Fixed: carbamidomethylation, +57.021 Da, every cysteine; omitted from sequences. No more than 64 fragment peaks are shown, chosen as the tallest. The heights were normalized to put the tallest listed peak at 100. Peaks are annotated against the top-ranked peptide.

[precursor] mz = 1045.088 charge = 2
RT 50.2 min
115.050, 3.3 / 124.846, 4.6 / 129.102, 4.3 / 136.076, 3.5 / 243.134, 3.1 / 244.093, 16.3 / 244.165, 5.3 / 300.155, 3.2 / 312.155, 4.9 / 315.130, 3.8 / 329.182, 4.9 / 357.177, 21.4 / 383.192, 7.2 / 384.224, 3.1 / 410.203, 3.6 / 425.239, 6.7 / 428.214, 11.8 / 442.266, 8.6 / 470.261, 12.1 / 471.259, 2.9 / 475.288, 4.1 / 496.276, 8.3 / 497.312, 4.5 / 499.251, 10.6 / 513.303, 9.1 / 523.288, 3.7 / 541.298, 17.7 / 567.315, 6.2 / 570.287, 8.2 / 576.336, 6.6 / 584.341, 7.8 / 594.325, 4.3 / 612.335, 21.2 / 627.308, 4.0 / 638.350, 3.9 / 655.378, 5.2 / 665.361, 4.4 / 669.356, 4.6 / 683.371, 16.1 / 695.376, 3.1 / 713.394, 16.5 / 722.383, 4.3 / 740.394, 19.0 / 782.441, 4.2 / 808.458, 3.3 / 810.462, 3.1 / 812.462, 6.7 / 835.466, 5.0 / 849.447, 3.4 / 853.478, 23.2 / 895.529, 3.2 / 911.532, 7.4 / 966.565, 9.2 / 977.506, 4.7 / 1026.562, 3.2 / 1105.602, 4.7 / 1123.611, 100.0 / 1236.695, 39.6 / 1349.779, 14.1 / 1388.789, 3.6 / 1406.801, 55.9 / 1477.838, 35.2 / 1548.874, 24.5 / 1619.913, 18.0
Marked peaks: y4 at 475.288, y5 at 576.336, y6 at 713.394, y7 at 812.462, y8 at 911.532, y9 at 1026.562, y10 at 1123.611, y11 at 1236.695, y12 at 1349.779, y13 at 1406.801, y14 at 1477.838, y15 at 1548.874, y16 at 1619.913, y16^2 at 810.462, b2 at 115.050, b3 at 244.093, b4 at 357.177, b5 at 470.261, b6 at 541.298, b7 at 612.335, b8 at 683.371, b9 at 740.394, b10 at 853.478, b11 at 966.565, y1-H2O at 129.102, y10-H2O at 1105.602, y13-H2O at 1388.789, b6-H2O at 523.288, b7-H2O at 594.325, b8-H2O at 665.361, b9-H2O at 722.383, b10-H2O at 835.466, a4 at 329.182, a5 at 442.266, a6 at 513.303, a7 at 584.341, a8 at 655.378, int EL at 243.134, int GEL at 300.155, int PDV at 312.155, int LPDV at 425.239
Peptide: GGELLAAAGLLPDVVHTSLQK
Probability: 99%
PTMs: none
Monoisotopic mass: 2088.1579 Da
Residues the ladder does not order: S18-K21

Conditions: Digestion: trypsin. Instrument: Orbitrap Exploris 480, HCD.